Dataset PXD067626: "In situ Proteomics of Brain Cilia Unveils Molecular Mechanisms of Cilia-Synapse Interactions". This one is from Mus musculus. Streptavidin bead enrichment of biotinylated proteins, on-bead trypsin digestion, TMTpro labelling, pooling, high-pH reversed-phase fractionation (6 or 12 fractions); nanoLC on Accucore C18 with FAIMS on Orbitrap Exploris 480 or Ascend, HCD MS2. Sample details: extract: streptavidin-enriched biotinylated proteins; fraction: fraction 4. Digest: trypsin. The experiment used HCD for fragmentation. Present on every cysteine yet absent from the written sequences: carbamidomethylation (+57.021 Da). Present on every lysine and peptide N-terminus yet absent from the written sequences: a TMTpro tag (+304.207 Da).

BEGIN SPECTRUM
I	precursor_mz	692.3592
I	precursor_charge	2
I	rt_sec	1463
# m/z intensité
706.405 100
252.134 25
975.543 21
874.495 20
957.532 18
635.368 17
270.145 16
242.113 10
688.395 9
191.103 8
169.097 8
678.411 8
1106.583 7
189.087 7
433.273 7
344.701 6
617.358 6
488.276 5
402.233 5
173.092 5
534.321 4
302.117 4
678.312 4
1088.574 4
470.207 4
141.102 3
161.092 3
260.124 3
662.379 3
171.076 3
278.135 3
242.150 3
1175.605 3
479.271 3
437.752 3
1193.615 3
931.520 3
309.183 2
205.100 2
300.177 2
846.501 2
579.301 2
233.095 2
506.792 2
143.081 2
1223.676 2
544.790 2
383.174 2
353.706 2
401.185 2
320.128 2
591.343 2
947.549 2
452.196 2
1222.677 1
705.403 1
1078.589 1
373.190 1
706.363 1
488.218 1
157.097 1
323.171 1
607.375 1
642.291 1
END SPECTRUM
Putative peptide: QTTAPATMSTA (prob. 99%)
Monoisotopic mass: 1382.7036 Da; Precursor mass error: +0.2 ppm; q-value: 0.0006; Protein match: Calcium/calmodulin-dependent protein kinase type II subunit beta (Camk2b, P28652); Organism: Mus musculus; Cleavage: one end was not made by the enzyme
Peak labels: [(141.102, "int AP-CO"), (161.092, "int ST-CO"), (169.097, "int AP"), (171.076, "int ST-H2O"), (173.092, "y2-H2O"), (189.087, "int ST"), (191.103, "y2"), (205.100, "int TM-CO"), (233.095, "int TM"), (252.134, "int TAP-H2O"), (260.124, "y3-H2O"), (270.145, "int TAP"), (278.135, "y3"), (302.117, "int TMS-H2O"), (320.128, "int TMS"), (401.185, "int PATM"), (433.273, "b1"), (488.218, "int PATMS"), (534.321, "b2"), (607.375, "a3"), (617.358, "b3-H2O"), (635.368, "b3"), (678.312, "y7"), (678.411, "a4"), (688.395, "b4-H2O"), (706.405, "b4"), (846.501, "a6"), (874.495, "b6"), (947.549, "a7"), (957.532, "b7-H2O"), (975.543, "b7"), (1078.589, "a8"), (1088.574, "b8-H2O"), (1106.583, "b8"), (1175.605, "b9-H2O"), (1193.615, "b9")]